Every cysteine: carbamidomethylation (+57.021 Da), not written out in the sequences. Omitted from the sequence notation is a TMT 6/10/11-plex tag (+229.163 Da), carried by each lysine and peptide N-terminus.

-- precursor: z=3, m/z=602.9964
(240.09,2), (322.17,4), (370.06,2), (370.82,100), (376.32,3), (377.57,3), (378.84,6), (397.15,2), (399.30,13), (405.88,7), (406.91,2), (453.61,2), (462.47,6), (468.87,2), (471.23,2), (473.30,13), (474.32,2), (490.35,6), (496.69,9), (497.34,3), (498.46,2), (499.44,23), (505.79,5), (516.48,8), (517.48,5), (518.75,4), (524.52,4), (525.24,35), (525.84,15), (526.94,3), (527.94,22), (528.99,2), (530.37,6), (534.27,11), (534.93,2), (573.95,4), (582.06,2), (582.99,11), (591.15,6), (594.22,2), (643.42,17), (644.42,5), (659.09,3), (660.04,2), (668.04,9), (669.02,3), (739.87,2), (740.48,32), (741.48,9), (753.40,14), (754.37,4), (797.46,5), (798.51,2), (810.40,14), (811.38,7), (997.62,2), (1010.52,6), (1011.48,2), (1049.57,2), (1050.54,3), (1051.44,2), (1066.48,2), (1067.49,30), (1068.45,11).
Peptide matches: {"GPSGPQGP(ox)SGPP(ox)GPK": 0.75, "something else": 0.25}
Measured neutral mass: 1805.967 Da
Peak annotations:
(240.09,2) ?, (322.17,4) y4^2, (370.06,2) ?, (370.82,100) y5^2, (376.32,3) y1, (377.57,3) ?, (378.84,6) ?, (397.15,2) ?, (399.30,13) y6^2, (405.88,7) b7^2, (406.91,2) ?, (453.61,2) ?, (462.47,6) ?, (468.87,2) ?, (471.23,2) b3, (473.30,13) y2, (474.32,2) y2 13C, (490.35,6) ?, (496.69,9) b9-H2O^2, (497.34,3) ?, (498.46,2) ?, (499.44,23) y8^2, (505.79,5) b9^2, (516.48,8) ?, (517.48,5) ?, (518.75,4) ?, (524.52,4) ?, (525.24,35) b10-H2O^2, (525.84,15) ?, (526.94,3) ?, (527.94,22) y9^2, (528.99,2) ?, (530.37,6) y3, (534.27,11) b10^2, (534.93,2) ?, (573.95,4) ?, (582.06,2) ?, (582.99,11) b11^2 or y10-H2O^2, (591.15,6) ?, (594.22,2) ?, (643.42,17) y4, (644.42,5) y4 13C, (659.09,3) ?, (660.04,2) ?, (668.04,9) b13^2, (669.02,3) ?, (739.87,2) ?, (740.48,32) y5, (741.48,9) y5 13C, (753.40,14) b6, (754.37,4) b6 13C, (797.46,5) y6, (798.51,2) y6 13C, (810.40,14) b7, (811.38,7) b7 13C, (997.62,2) y8, (1010.52,6) b9, (1011.48,2) b9 13C, (1049.57,2) ?, (1050.54,3) b10-NH3, (1051.44,2) b10-NH3 13C, (1066.48,2) ?, (1067.49,30) b10, (1068.45,11) b10 13C.

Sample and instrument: Biological source: Mus musculus. Peptides were produced with trypsin as the protease. These are CID spectra acquired on Orbitrap Fusion Lumos. Fragment m/z values are accurate only to about 0.5.